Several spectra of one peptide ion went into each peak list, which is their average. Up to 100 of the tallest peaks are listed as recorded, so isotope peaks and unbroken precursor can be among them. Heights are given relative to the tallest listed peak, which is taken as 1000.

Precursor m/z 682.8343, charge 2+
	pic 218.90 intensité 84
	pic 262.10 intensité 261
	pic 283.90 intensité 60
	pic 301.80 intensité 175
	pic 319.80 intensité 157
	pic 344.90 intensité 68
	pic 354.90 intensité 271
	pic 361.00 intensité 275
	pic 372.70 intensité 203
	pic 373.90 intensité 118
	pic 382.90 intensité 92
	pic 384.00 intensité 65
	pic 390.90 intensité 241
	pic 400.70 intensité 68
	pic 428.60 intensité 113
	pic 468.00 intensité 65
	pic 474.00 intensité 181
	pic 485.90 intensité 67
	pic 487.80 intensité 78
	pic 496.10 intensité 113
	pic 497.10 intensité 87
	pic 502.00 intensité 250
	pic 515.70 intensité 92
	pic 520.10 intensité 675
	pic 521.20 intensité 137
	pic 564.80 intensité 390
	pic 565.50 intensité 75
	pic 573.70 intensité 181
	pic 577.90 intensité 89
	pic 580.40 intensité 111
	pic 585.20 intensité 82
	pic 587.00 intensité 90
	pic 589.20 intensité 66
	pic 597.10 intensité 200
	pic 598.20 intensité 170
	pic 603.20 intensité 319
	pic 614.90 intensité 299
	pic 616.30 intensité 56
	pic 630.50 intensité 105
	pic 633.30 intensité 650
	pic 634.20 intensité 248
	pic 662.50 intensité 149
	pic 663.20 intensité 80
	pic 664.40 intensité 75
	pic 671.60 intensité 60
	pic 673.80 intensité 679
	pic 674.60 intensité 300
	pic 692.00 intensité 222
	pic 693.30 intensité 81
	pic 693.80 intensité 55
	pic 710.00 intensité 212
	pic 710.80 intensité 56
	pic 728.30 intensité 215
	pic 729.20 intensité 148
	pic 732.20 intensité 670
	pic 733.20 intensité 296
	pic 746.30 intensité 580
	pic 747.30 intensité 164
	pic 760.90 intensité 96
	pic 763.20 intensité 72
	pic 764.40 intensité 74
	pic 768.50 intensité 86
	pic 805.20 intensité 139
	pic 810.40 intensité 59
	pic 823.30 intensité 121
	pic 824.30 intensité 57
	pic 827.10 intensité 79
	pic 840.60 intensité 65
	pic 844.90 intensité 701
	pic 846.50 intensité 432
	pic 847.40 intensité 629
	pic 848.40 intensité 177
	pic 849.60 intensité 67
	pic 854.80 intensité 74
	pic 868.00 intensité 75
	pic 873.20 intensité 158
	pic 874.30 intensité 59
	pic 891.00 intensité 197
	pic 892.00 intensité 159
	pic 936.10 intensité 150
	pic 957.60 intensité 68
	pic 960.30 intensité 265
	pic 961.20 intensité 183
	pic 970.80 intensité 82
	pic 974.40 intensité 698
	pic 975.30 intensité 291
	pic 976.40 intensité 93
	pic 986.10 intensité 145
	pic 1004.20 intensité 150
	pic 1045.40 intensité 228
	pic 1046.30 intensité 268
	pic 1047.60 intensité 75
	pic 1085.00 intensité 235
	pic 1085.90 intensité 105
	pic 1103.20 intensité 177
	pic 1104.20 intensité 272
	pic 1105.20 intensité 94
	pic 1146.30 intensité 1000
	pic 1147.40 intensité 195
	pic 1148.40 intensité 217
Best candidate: SMTAELEELVDK
Assignment confidence: almost certain, 99%
Next best: none found
Modified residues: none | Elemental formula: C57H97N13O23S | Theoretical neutral mass: 1363.6541 Da | Backbone bonds with an ion: 9 of 11 | Residues the ladder does not order: S1-M2, D11-K12
Interpreted peaks: b2 218.90, y2 262.10, y3 361.00, b4 390.90, y4 474.00, y8 2+ 487.80, b5-H2O 502.00, b5 520.10, b5 isotope 521.20, y10 2+ 573.70, y5-H2O 585.20, y5 603.20, b6 633.30, b6 isotope 634.20, precursor-H2O 2+ 673.80, y6 732.20, y6 isotope 733.20, b8-H2O 873.20, b8-H2O isotope 874.30, y8 974.40, y8 isotope 975.30, b9 1004.20, y9 1045.40, y10 1146.30, y10 isotope 1147.40

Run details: Organism of origin: Rattus norvegicus. For these spectra the fragmentation method was CID. Fragments were measured at unit resolution, so match them within 0.5 m/z.